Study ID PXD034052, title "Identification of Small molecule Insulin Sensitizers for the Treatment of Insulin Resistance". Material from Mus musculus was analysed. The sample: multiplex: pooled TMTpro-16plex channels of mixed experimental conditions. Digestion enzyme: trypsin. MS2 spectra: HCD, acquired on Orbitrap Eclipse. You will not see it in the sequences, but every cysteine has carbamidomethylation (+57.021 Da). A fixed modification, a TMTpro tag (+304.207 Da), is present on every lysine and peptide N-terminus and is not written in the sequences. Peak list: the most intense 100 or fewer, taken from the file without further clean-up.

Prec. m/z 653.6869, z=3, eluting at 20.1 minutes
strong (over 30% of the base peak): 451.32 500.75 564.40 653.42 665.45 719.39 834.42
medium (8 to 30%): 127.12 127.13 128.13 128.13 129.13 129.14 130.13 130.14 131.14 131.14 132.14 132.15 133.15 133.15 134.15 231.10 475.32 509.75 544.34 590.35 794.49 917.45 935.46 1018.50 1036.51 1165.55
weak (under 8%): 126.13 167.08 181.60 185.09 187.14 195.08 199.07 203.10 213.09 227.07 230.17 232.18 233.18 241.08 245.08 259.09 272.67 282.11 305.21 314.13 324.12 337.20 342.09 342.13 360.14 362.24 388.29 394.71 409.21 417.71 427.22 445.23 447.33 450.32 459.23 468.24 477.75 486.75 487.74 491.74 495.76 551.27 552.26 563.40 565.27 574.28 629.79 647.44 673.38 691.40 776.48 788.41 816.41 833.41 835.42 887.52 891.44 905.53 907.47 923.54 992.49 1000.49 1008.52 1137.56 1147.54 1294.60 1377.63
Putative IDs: {"GLS(+27.99)EDTTEETLK": "90%"}
Theoretical neutral mass: 1958.0341 Da
Mass error: +2.4 ppm
Intensity explained: 74%
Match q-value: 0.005
Taxon: Mus musculus
Observed mass: 1958.039 Da
Residues the ladder does not order: none
Peak annotations:
451.32,y(1)
834.42,b(5)
564.40,y(2)
719.39,b(4)
665.45,y(3)
475.32,b(2)
935.46,b(6)
1018.50,b(7)-18
917.45,b(6)-18
590.35,b(3)
794.49,y(4)
1036.51,b(7)
127.13,reporter
128.13,reporter
131.14,reporter
1165.55,b(8)
133.15,reporter
131.14,reporter
231.10,int TE
130.14,reporter
130.13,reporter
132.15,reporter
134.15,reporter
129.14,reporter
132.14,reporter
127.12,reporter
128.13,reporter
133.15,reporter
129.13,reporter
126.13,reporter
213.09,int TE-18
185.09,int TT-18
776.48,y(4)-18
362.24,b(1)
1377.63,b(10)-18
259.09,int EE
305.21,tag ion
923.54,y(5)
241.08,int EE-18
203.10,int TT
905.53,y(5)-18
342.13,int TEE-18
691.40,a(4)
907.47,a(6)
227.07,int S(+27.99)E-18
1294.60,b(9)
360.14,int TEE
1008.52,a(7)
447.33,a(2)
245.08,int S(+27.99)E
1147.54,b(8)-18
1137.56,a(8)
647.44,y(3)-18
835.42,b(5) iso1
816.41,b(5)-18